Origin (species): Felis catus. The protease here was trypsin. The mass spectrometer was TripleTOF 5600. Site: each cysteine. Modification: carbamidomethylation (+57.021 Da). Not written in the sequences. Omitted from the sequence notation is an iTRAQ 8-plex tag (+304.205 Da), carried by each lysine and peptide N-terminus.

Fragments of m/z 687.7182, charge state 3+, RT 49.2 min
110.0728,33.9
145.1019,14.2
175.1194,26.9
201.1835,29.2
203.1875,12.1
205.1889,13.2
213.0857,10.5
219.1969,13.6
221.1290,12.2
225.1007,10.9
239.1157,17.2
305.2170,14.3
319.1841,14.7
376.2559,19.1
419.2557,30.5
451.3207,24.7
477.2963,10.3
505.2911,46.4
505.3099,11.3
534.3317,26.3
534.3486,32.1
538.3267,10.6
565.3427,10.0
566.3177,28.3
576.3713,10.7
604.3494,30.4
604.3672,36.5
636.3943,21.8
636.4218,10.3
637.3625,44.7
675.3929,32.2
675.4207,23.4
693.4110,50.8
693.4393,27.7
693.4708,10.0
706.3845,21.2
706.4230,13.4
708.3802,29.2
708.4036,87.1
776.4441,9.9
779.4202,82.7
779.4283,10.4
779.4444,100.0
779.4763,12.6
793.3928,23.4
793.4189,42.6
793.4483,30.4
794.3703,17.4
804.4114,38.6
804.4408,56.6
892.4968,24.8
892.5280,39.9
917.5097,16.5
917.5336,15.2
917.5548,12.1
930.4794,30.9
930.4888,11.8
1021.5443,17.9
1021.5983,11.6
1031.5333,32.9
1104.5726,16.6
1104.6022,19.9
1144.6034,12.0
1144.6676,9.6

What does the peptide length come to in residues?
16 residues long.

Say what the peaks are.
* 175.1194 = y1
* 534.3317 = y4
* 706.3845 = y6
* 793.4189 = y7
* 930.4794 = y8
* 1031.5333 = y9
* 1144.6034 = y10
* 376.2559 = b1
* 505.2911 = b2
* 604.3672 = b3
* 675.3929 = b4
* 804.4408 = b5
* 917.5336 = b6
* 477.2963 = a2
* 576.3713 = a3
* 776.4441 = a5
* 110.0728 = imm(H)

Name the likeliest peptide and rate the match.
AEVAELLTHSGDFLVR - 0.90

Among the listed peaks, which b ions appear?
b1, b2, b3, b4, b5 and b6.

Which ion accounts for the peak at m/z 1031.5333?
Ion y9 is the peak at m/z 1031.5333: the last 9 residues (THSGDFLVR), charge 1+.

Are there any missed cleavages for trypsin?
No missed cleavages.